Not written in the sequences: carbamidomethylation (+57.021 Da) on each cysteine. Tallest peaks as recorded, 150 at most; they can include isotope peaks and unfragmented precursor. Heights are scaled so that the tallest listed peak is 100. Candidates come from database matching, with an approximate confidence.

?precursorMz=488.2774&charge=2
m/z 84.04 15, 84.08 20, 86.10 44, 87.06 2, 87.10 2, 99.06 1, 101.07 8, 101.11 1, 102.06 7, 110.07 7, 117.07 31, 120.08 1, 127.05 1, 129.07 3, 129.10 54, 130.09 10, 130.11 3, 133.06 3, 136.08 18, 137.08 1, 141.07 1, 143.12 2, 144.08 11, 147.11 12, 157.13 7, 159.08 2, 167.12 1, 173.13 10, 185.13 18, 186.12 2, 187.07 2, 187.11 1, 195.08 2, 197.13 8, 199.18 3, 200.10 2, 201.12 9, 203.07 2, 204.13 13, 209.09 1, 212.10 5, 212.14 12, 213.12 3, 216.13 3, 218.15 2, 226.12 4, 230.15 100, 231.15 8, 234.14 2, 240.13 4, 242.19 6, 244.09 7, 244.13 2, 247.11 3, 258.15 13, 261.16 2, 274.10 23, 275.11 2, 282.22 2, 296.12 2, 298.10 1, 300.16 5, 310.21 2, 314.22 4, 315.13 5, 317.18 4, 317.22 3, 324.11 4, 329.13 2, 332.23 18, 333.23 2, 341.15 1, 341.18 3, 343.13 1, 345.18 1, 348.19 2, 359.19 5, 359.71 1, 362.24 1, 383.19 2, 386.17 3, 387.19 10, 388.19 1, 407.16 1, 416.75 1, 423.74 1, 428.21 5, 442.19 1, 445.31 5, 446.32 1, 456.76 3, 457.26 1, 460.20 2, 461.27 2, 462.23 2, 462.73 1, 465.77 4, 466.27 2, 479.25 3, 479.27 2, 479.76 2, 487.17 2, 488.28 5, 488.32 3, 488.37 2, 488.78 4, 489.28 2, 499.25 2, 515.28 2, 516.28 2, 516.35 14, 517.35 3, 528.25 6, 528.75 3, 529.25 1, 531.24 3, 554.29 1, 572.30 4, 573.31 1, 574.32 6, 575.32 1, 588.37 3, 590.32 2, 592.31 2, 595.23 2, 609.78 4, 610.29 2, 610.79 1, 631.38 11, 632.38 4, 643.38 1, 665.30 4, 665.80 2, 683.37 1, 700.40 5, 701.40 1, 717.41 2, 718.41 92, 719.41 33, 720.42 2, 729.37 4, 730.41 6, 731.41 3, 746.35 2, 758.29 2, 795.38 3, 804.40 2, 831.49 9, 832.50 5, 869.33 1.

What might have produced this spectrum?
KESN[Deamidated]IQKK
Match confidence: highly likely, 95%

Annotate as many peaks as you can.
imm. E-H2O: 84.04
imm. K-NH3: 84.08
imm. L/I: 86.10
imm. L/I isotope: 87.10
imm. Q: 101.07
a1: 101.11
imm. E: 102.06
y1-H2O: 129.10
y1-NH3: 130.09
y1-H2O isotope: 130.11
y1: 147.11
a2: 230.15
a2 isotope: 231.15
b2-H2O: 240.13
b2: 258.15
a3: 317.18
b3: 345.18
y6++: 359.71
b4-H2O: 442.19
b4: 460.20
prec-H2O++: 479.27
prec++: 488.28
prec++ isotope: 488.78
prec++ 2nd isotope: 489.28
y4: 516.35
y4 isotope: 517.35
y5: 631.38
y5 isotope: 632.38
y6-H2O: 700.40
y6-H2O isotope: 701.40
y6: 718.41
y6 isotope: 719.41
y6 2nd isotope: 720.42

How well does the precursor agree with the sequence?
The theoretical value, m/z 488.2771, yields a relative error of +0.6 ppm.

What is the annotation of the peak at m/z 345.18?
Assignment for m/z 345.18: b3, i.e. the first 3 residues (KES), charge 1+.

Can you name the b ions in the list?
b2, b3 and b4.